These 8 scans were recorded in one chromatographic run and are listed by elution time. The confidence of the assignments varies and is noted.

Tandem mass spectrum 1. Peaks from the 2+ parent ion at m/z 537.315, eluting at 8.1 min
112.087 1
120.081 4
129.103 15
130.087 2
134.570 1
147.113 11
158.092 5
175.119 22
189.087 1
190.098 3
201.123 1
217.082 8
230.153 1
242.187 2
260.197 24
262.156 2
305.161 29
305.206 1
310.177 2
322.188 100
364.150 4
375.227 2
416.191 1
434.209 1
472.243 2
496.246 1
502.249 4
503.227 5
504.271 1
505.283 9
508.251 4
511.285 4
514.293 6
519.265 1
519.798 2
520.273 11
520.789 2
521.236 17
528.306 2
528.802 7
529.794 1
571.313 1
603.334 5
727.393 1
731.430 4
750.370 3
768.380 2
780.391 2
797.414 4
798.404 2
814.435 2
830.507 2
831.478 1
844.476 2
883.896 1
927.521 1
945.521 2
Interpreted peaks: {"147.113": "y1", "260.197": "y2", "375.227": "y3", "844.476": "y7", "945.521": "y8", "230.153": "b2", "814.435": "b7", "927.521": "b8", "129.103": "y1-H2O", "130.087": "y1-NH3", "242.187": "y2-H2O", "472.243": "y4-H2O", "797.414": "b7-NH3", "528.306": "precursor-H2O 2+", "528.802": "precursor-NH3 2+"}
Candidate peptides: {"KTIK(ac)ADDLK": "medium, 75%", "none of these": "very low, 25%"}

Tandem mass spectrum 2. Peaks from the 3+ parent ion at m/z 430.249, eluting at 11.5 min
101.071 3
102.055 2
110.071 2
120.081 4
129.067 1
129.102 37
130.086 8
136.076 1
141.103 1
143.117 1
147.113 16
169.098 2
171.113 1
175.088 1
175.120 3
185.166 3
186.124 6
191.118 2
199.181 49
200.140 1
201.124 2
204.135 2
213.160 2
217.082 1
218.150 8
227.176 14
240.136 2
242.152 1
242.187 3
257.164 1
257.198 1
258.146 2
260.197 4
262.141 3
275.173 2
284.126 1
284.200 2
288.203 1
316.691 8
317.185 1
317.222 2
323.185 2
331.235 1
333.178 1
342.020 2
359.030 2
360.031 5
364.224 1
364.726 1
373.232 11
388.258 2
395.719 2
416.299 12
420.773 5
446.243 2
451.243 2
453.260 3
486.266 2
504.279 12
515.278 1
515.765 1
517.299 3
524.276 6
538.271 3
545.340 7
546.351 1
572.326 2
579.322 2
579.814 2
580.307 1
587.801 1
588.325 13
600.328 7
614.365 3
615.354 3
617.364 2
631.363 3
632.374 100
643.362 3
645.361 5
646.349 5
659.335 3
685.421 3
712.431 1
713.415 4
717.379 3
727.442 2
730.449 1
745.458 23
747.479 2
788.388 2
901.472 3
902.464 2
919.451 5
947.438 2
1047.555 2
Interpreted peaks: no assignments
Candidate peptides: not identified

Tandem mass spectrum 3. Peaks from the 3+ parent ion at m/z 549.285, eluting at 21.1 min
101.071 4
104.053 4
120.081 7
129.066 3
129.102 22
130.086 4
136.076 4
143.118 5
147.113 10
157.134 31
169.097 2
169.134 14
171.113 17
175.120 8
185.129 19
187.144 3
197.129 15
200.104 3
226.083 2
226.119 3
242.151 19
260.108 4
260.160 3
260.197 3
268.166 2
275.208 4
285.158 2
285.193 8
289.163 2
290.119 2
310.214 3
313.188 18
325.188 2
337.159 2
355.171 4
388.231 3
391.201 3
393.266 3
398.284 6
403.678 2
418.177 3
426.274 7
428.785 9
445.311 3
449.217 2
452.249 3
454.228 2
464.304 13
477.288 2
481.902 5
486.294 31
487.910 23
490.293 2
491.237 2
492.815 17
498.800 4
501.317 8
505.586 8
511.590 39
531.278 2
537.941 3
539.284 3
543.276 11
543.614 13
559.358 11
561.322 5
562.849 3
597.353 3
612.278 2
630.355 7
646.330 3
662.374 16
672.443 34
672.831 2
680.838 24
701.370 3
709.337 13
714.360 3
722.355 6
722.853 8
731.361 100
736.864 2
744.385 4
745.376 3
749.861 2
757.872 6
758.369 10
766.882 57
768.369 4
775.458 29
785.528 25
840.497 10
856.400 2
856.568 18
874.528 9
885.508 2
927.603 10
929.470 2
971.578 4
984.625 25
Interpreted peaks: no assignments
Candidate peptides: no reliable match
Part of the spectrum fits: LGAAIINGLKK [z=2] - y1 147.113, b2 171.113, b3 242.151, y2 275.208, b4 313.188, b5 426.274, y4 445.311, y5 559.358, y6 672.443, y7 785.528, y9 927.603, y10 984.625

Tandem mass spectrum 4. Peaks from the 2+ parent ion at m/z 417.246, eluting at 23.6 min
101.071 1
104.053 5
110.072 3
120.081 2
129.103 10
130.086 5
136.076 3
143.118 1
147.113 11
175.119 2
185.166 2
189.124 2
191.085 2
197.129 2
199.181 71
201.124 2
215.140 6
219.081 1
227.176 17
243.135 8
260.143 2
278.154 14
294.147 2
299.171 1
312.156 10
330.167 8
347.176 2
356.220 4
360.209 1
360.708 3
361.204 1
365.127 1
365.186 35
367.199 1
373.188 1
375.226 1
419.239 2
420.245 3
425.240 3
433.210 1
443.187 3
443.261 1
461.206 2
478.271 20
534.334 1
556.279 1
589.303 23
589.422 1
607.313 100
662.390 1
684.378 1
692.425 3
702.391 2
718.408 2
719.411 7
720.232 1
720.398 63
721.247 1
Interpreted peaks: {"147.113": "y1", "278.154": "y2", "365.186": "y3", "478.271": "y4", "607.313": "y5", "720.398": "y6", "227.176": "b2", "356.220": "b3", "129.103": "y1-H2O", "130.086": "y1-NH3", "260.143": "y2-H2O", "347.176": "y3-H2O", "589.303": "y5-H2O", "702.391": "y6-H2O", "199.181": "a2", "191.085": "SM-CO internal", "201.124": "IS internal", "215.140": "IE-CO internal", "219.081": "SM internal", "243.135": "IE internal", "312.156": "EIS-H2O internal", "330.167": "EIS internal", "461.206": "EISM internal", "104.053": "imm. M"}
Candidate peptides: {"IIEISMK": "fairly high, 95%"}
Formula: C37H68N8O11S | Backbone bonds with an ion: 6 of 6 | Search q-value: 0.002

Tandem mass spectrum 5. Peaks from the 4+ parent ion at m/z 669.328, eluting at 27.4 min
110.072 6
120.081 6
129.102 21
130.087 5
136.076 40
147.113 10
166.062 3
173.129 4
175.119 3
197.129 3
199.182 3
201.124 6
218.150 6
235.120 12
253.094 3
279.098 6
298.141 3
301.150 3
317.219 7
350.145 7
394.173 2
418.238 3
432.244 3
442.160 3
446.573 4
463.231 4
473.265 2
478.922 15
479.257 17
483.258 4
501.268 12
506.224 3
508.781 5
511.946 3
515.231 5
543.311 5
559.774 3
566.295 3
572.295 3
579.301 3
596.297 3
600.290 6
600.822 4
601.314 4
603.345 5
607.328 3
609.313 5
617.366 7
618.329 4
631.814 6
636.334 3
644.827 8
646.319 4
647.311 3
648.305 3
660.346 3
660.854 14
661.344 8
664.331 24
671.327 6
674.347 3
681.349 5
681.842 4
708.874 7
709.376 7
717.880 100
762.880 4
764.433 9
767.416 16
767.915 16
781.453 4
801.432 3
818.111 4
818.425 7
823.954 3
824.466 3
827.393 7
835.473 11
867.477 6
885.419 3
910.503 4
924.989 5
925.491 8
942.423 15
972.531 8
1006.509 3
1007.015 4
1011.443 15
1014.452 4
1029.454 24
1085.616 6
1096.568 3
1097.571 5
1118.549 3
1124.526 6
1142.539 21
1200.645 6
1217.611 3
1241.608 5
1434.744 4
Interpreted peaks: no assignments
Candidate peptides: none found
Part of the spectrum fits: KGDSIYYDSIVPHDLHAFGKDVAK [z=4] - y1 147.113, y2 218.150, b3 301.150, y3 317.219, y4 432.244, b5 501.268, y6 617.366, b6 664.331, y7 764.433, b7 827.393, y8 835.473, b8 942.423, y9 972.531, b9 1029.454, y10 1085.616, b10 1142.539, y11 1200.645, b11 1241.608, y13 1434.744

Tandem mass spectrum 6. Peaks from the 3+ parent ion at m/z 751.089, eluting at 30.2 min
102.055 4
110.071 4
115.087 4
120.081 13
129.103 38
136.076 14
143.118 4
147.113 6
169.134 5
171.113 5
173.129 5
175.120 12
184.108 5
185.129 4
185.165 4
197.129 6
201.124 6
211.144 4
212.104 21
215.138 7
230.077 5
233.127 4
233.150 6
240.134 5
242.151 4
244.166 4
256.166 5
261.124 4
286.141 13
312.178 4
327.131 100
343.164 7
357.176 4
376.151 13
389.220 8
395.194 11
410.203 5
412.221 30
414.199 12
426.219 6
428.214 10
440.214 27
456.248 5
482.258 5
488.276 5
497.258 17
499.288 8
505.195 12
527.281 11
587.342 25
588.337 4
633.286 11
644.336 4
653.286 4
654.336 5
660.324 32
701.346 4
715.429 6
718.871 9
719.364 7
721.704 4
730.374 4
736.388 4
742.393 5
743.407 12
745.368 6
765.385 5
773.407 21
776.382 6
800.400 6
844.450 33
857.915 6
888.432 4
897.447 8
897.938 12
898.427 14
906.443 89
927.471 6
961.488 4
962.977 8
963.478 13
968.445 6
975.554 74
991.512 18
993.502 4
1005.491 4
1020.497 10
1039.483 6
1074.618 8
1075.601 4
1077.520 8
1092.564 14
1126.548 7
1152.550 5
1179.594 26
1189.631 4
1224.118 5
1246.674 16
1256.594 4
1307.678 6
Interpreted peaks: no assignments
Candidate peptides: none found

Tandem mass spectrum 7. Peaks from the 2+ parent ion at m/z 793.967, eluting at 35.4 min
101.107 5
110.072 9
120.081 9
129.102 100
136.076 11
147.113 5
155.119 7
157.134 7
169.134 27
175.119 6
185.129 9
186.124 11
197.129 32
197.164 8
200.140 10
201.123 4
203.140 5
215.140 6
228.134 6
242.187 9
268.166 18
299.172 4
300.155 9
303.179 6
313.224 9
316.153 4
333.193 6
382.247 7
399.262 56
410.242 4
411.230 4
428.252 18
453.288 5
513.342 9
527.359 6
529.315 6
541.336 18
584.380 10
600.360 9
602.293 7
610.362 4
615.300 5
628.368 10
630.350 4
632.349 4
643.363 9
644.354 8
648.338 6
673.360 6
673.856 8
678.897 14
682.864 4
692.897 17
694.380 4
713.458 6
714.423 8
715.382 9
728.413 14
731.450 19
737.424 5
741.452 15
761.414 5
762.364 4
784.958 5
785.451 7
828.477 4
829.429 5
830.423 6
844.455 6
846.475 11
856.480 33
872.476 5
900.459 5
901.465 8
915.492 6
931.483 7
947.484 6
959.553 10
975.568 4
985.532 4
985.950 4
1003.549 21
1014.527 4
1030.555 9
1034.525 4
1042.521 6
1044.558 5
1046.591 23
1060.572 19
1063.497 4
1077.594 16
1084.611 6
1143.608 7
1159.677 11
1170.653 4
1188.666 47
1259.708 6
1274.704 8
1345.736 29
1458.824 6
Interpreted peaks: {"1046.591": "y10", "1159.677": "y11", "1274.704": "y12", "1345.736": "y13", "1458.824": "y14", "242.187": "b2", "313.224": "b3", "428.252": "b4", "541.336": "b5", "728.413": "b14 2+", "844.455": "y8-H2O", "915.492": "y9-H2O", "410.242": "b4-H2O", "411.230": "b4-NH3", "101.107": "a1", "784.958": "precursor-H2O 2+", "785.451": "precursor-NH3 2+", "120.081": "imm. F"}
Candidate peptides: {"KLADLLAADLRFAGL": "low, 60%", "KLADLLAADLRFGAL": "very low, 10%", "none of these": "very low, 30%"}
These differ by one swap of neighbours.

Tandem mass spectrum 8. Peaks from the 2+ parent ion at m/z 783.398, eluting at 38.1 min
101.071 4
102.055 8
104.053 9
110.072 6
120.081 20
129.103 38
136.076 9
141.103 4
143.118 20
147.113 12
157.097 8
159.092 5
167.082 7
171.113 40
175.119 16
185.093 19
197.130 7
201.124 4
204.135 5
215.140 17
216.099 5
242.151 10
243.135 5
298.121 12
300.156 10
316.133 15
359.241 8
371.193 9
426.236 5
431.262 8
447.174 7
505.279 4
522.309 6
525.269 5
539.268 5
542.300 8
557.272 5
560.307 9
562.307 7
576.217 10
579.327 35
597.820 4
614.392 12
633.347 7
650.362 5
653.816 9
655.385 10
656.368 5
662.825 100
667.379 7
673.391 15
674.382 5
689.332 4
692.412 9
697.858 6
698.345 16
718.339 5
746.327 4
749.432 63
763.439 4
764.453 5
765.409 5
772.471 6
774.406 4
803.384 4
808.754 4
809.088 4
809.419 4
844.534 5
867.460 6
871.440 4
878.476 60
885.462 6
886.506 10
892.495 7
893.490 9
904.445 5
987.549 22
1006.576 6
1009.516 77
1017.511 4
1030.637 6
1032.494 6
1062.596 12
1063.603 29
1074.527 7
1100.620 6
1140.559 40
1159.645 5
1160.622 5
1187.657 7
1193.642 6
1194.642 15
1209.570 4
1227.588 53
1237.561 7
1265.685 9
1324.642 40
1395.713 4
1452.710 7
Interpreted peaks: no assignments
Candidate peptides: no peptide assigned

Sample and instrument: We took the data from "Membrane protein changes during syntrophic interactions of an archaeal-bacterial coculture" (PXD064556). The study's record names Nitratidesulfovibrio vulgaris str. Hildenborough and Methanococcus maripaludis S2. The sample: treatment: monoculture; material: whole cells; medium: CCMA medium, anaerobic, 37 °C; time: stationary phase. Digestion was done with trypsin. Instrument: Orbitrap Exploris 480; fragmentation: HCD.